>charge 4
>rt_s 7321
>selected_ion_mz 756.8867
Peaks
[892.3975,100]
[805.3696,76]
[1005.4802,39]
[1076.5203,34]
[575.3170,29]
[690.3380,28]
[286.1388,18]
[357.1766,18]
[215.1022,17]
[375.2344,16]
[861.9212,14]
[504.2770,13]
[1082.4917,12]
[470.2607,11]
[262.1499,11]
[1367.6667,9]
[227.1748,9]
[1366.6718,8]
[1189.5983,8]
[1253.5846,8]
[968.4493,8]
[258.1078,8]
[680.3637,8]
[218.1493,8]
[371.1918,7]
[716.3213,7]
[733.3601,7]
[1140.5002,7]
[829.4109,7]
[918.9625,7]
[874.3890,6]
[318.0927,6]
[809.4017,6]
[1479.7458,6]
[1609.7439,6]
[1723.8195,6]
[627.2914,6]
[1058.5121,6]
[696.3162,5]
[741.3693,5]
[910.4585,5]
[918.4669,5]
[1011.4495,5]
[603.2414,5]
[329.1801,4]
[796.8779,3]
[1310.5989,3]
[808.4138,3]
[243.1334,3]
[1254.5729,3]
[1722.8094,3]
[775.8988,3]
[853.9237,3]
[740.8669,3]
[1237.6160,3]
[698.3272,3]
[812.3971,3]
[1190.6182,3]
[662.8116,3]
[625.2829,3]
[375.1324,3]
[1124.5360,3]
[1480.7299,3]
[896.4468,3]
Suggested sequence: VDAAIEESVIAHMNELLIALSDDAELSR
Estimated probability: 99%
Modifications: none; Formula: C129H214N34O47S; Theoretical neutral mass: 3023.5121 Da; Cleavages seen: 19 of 27; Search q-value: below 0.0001; Organism: Escherichia coli
Interpreted peaks:
mz,ion
892.3975,y(8)
805.3696,y(7)
1005.4802,y(9)
1076.5203,y(10)
575.3170,y(5)
690.3380,y(6)
286.1388,b(3)
357.1766,b(4)
215.1022,b(2)
375.2344,y(3)
861.9212,b(16)^2+
504.2770,y(4)
470.2607,b(5)
262.1499,y(2)
1367.6667,b(13) iso1
227.1748,int LL
1366.6718,b(13)
1189.5983,y(11)
258.1078,int DAA
371.1918,int DAAI
918.9625,b(17)^2+ iso1
874.3890,y(8)-H2O
318.0927,int SDD
809.4017,y(22)^3+
1609.7439,b(15)
1723.8195,b(16) iso1
1058.5121,y(10)-H2O
741.3693,b(14)^2+ iso1
918.4669,b(17)^2+
329.1801,a(4)
796.8779,b(15)-NH3^2+
243.1334,int IE
1722.8094,b(16)
740.8669,b(14)^2+
375.1324,int MNE
1480.7299,b(14)
896.4468,b(9)-H2O

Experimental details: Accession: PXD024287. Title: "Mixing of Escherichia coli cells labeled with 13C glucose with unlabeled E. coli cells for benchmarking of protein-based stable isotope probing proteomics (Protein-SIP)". The sample originates from Escherichia coli. Experimental condition: strain: K-12; material: cell pellet; medium: M9 minimal medium with glucose. The digest was prepared with trypsin. Spectra were acquired by HCD fragmentation; the instrument was Q Exactive Plus.